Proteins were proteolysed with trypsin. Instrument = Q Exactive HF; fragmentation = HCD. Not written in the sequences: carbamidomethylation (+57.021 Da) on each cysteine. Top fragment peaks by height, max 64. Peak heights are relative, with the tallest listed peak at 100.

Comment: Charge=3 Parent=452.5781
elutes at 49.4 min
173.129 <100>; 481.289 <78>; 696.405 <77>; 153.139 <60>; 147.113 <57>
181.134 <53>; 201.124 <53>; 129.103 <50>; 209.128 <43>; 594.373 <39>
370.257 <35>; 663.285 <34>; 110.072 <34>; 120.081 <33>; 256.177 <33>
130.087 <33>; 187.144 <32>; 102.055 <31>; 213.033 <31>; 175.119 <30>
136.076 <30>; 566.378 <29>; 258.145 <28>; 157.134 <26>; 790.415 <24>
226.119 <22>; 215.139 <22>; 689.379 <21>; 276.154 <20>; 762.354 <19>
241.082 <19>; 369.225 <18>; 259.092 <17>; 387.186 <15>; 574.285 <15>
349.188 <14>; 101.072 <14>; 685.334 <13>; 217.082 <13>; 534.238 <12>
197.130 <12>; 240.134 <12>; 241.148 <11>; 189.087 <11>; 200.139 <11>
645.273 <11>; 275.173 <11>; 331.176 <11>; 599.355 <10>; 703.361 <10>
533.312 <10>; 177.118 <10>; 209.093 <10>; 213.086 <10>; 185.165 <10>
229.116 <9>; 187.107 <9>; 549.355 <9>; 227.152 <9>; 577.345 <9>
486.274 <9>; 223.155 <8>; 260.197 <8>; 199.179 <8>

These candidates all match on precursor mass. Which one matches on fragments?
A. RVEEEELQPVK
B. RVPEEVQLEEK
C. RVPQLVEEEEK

C: RVPQLVEEEEK. Counting the matched b and y ions gives 2 for A, 4 for B and 10 for C.

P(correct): 99%
Peak assignments:
| m/z | ion |
|---|---|
| 147.113 | y(1) |
| 276.154 | y(2) |
| 534.238 | y(4) |
| 663.285 | y(5) |
| 762.354 | y(6) |
| 256.177 | b(2) |
| 177.118 | b(3)²⁺ |
| 481.289 | b(4) |
| 241.148 | b(4)²⁺ |
| 594.373 | b(5) |
| 129.103 | y(1)-H2O |
| 130.087 | y(1)-NH3 |
| 258.145 | y(2)-H2O |
| 387.186 | y(3)-H2O |
| 645.273 | y(5)-H2O |
| 120.081 | b(2)-NH3²⁺ |
| 577.345 | b(5)-NH3 |
| 566.378 | a(5) |
| 101.072 | immonium Q |
| 102.055 | immonium E |